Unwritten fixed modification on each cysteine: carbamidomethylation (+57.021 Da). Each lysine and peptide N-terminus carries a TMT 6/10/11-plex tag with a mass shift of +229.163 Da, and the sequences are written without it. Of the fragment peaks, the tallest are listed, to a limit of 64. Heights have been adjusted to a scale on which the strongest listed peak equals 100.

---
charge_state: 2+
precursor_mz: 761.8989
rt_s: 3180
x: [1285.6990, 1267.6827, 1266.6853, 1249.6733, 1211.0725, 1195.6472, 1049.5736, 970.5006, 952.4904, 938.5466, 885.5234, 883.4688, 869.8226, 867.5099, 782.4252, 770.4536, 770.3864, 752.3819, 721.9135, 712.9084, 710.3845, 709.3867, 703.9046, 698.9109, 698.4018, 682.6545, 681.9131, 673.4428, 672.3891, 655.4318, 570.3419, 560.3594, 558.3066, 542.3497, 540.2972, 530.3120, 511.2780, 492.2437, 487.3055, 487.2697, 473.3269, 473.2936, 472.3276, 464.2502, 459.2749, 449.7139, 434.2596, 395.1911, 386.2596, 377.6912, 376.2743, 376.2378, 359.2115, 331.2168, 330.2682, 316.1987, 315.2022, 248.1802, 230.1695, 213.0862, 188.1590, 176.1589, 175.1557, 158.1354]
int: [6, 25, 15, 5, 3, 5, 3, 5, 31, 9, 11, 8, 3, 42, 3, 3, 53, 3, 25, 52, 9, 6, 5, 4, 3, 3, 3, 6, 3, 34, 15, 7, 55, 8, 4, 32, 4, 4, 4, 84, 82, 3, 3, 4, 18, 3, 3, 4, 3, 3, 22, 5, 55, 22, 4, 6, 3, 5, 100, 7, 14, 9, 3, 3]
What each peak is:
213.0862 → internal PD
230.1695 → intact tag
331.2168 → a1
359.2115 → b1
376.2743 → y1
434.2596 → y6-H3PO4²⁺
459.2749 → a2
473.3269 → y2
487.2697 → b2
530.3120 → a3
540.2972 → b3-H2O
542.3497 → y3-H3PO4
558.3066 → b3
655.4318 → y4-H3PO4
712.9084 → prec-H3PO4²⁺
752.3819 → b5-H2O
770.3864 → b5
770.4536 → y5-H3PO4
867.5099 → y6-H3PO4
883.4688 → b6
938.5466 → y7-H3PO4
952.4904 → b7-H3PO4
Call: EQAPDIS(+79.97)PK
Probability: 0.99
Other candidates: none close
Mods: phosphorylation on S7; Molecular formula: C58[13C]8H110N13[15N]2O23P; Mass error: -0.9 ppm; Cleavages seen: 7 of 8; Protein: Probable helicase senataxin (SETX, Q7Z333); Position in protein: 941-949; Species: Homo sapiens

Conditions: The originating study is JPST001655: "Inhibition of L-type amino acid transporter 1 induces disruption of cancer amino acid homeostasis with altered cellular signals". The material is from Homo sapiens. Tryptic phosphopeptides enriched by Fe(III)-IMAC, TMT 10-plex labeled, mixed, high pH C18 fractionated; nano LC-MS/MS on Q Exactive, MS2-based TMT quantitation. Conditions of this sample: material: biliary tract cancer cells; strain: KKU-055; time: 30 min; extract: Fe(III)-IMAC phosphopeptide enrichment. Digestion protease: trypsin. Recorded on Q Exactive.